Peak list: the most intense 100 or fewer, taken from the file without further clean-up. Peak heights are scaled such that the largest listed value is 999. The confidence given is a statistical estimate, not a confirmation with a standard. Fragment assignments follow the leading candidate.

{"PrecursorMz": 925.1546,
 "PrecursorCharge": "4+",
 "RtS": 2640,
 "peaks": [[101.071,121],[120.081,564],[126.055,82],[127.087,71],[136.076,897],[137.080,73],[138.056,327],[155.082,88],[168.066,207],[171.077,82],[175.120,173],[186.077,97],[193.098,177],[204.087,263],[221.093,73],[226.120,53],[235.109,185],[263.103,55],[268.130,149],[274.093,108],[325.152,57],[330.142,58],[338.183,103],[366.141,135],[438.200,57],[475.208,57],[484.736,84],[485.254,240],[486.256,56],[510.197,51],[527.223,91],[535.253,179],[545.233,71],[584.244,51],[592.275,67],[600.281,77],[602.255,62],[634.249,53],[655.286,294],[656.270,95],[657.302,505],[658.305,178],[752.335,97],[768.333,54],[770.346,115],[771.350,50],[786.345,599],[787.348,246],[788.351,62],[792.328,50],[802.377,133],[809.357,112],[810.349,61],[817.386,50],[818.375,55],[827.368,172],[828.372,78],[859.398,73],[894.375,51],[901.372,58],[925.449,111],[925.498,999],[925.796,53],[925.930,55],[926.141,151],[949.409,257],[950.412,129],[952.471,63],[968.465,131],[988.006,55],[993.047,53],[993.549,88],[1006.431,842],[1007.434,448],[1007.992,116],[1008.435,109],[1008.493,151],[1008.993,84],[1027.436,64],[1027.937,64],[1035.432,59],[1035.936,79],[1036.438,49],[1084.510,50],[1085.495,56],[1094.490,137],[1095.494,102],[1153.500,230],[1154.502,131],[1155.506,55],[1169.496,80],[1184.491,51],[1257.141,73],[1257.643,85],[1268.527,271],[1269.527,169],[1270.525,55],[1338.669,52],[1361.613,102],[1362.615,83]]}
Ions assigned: Imm-Y = 136.08, y8 = 1006.43, y6 = 786.35, Imm-F = 120.08, y5 = 657.30, y8 13C = 1007.43, y10 = 1268.53, y7 = 949.41, y6 13C = 787.35, y3 = 485.25, y9 = 1153.50, int(DF-CO) = 235.11, int(PP[+15.9949]GPP[+15.9949]G) = 535.25, y5 13C = 658.31, int(GY-CO) = 193.10, y1 = 175.12, b10 = 827.37, y10 13C = 1269.53, int(GPP[+15.9949]) = 268.13, b13 = 1094.49, y9 13C = 1154.50, y7 13C = 950.41, Imm-Q = 101.07, b9 = 770.35, b10-H2O = 809.36, y8 13C2 = 1008.44, y2 = 338.18, b13 13C = 1095.49, b16 = 1361.61, b9-H2O = 752.34, b6-H2O = 527.22, int(GP) = 155.08, b16 13C = 1362.62, int(P[+15.9949]G) = 171.08, y19++ 13C = 1035.94, b10 13C = 828.37, y4 = 600.28, Imm-Y 13C = 137.08, int(GY) = 221.09, int(GP-CO) = 127.09, b6 = 545.23, y6 13C2 = 788.35, b7 = 602.26, y19++ = 1035.43, b4 = 330.14, int(P[+15.9949]GPP[+15.9949]G) = 438.20, int(GPP[+15.9949]G) = 325.15, y7++ = 475.21, y3 13C = 486.26, int(DF) = 263.10, y9 13C2 = 1155.51, y10 13C2 = 1270.53, y6-H2O = 768.33, int(GPA) = 226.12, b7-H2O = 584.24, b9 13C = 771.35, y19++ 13C2 = 1036.44
First choice: GSQGSQGPAGPP[+15.9949]GPP[+15.9949]GP[+15.9949]PGP[+15.9949]P[+15.9949]GPSGGGYDFGYEGDFYR - doubtful or GSQGSQGPAGP[+15.9949]PGPP[+15.9949]GPP[+15.9949]GP[+15.9949]P[+15.9949]GPSGGGYDFGYEGDFYR - doubtful or GSQGSQGPAGP[+15.9949]PGPP[+15.9949]GP[+15.9949]P[+15.9949]GPP[+15.9949]GPSGGGYDFGYEGDFYR - doubtful
Localization is not certain.

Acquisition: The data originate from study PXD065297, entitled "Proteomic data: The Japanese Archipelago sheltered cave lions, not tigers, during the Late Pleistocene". Digestion: trypsin. Peptides were fragmented with HCD and the spectra were recorded on Orbitrap Exploris 480.